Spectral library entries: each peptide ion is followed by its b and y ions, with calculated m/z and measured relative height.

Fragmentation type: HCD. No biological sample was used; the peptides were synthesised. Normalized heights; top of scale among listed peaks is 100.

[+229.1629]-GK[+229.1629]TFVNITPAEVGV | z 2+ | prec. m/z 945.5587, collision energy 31
175.1077 5 y2+
274.1761 4 y3+
403.2187 2 y4+
571.3086 28 y6+
609.8842 40 b7++
644.4496 3 b2+
660.4080 100 b8++
672.3563 6 y7+
708.9344 3 b9++
744.4529 35 b10++
802.4665 2 y13++
808.9742 65 b11++
858.5084 26 b12++
887.0192 13 b13++
892.5657 6 b4+
991.6341 8 b5+
1105.6770 14 b6+
1218.7611 17 b7+
1319.8087 33 b8+
1487.8987 3 b10+

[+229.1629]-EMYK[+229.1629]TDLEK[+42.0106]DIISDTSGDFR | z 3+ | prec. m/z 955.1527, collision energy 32
175.1190 8 y1+
322.1874 100 y2+
359.2128 9 b1+
490.2533 4 b2+
494.2358 1 y4+
505.7909 5 b4++
556.3148 4 b5++
581.2678 3 y5+
613.8282 75 b6++
653.3166 3 b3+
670.3702 6 b7++
682.3155 29 y6+
734.8915 19 b8++
797.3424 4 y7+
819.9443 13 b9++
877.4578 63 b10++
884.3745 19 y8+
933.9998 22 b11++
990.5418 12 b12++
997.4585 15 y9+
1034.0579 3 b13++
1091.5713 8 b14++
1110.5426 12 y10+
1225.5696 5 y11+
1271.6354 10 b18++
1345.1696 3 b19++
1395.6750 3 y12+
1468.7758 2 b8+
1637.8018 4 y14+
1753.9082 2 b10+

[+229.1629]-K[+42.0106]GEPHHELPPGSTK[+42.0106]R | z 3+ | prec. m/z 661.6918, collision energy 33
175.1190 7 y1+
344.1928 5 y6++
392.7192 18 y7++
400.2757 5 b1+
410.7294 11 b5++
479.2588 26 b6++
543.7802 81 b7++
582.3120 11 y10++
586.3398 52 b3+
590.3256 3 y5+
600.3221 35 b8++
648.8485 6 b9++
683.3926 5 b4+
687.3784 18 y6+
699.3679 8 y12++
784.4312 100 y7+
820.4515 44 b5+
897.5153 22 y8+
1026.5579 15 y9+
1163.6167 3 y10+
1199.6371 4 b8+